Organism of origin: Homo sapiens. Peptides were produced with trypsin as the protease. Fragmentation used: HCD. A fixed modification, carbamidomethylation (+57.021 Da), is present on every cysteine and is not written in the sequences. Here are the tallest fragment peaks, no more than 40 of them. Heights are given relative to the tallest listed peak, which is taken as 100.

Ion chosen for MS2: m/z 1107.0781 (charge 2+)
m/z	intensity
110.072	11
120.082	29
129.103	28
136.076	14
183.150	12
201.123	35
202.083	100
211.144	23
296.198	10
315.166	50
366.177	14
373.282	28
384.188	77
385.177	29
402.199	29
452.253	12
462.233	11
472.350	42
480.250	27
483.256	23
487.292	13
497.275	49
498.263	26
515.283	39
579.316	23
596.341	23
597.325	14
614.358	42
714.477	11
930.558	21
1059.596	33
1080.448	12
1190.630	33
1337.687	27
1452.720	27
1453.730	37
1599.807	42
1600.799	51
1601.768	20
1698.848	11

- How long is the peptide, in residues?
  Number of residues: 19.

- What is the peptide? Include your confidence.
  SNISLVFDFMETDLEVIIK
ID confidence: 99%
Alternatives: none close

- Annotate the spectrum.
  120.08: Imm-F
129.10: y1-H2O
201.12: int(IS)
202.08: b2
315.17: b3
373.28: y3
384.19: b4-H2O
385.18: b4-NH3
402.20: b4
472.35: y4
497.28: b5-H2O
498.26: b5-NH3
515.28: b5
596.34: b6-H2O
597.33: b6-NH3
614.36: b6
714.48: y6
930.56: y8
1059.60: y9
1190.63: y10
1452.72: y12
1453.73: y12 M+1
1599.81: y13
1600.80: y13 M+1

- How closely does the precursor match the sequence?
  A theoretical m/z of 1107.0741 puts the error at +3.6 ppm.

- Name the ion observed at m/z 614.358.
  m/z 614.358 is due to b6, that is, the first 6 residues (SNISLV), charge 1+.

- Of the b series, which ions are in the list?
  b2, b3, b4, b5 and b6.